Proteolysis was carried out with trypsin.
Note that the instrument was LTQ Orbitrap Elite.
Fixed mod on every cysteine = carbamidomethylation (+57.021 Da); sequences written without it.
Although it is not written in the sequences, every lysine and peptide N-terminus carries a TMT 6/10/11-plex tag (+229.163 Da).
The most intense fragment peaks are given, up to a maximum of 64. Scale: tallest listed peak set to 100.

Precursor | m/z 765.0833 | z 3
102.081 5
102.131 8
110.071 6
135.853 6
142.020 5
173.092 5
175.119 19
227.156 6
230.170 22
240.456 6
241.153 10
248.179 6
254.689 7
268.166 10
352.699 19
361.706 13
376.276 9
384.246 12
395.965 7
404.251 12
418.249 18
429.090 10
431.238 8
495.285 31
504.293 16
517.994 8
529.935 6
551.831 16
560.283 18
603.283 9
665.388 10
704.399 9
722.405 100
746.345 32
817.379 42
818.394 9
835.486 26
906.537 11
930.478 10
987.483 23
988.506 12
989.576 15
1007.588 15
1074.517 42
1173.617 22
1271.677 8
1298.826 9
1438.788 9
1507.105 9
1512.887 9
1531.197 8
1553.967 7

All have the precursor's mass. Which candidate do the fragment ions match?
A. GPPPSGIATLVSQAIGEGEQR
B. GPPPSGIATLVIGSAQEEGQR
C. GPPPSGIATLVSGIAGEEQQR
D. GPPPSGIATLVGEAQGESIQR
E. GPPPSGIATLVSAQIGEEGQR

C, which is GPPPSGIATLVSGIAGEEQQR. The number of matched b and y ions is 9 for A, 10 for B, 14 for C, 8 for D and 9 for E.

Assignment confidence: 0.99
Matched peaks:
b6	722.405
y10	1074.517
y7	817.379
y6	746.345
b7	835.486
y9	987.483
intact tag	230.170
y1	175.119
y4	560.283
b9	1007.588
b9-H2O	989.576
b2	384.246
b8	906.537
y8	930.478
b5	665.388
b6-H2O	704.399
y3	431.238
internal AT	173.092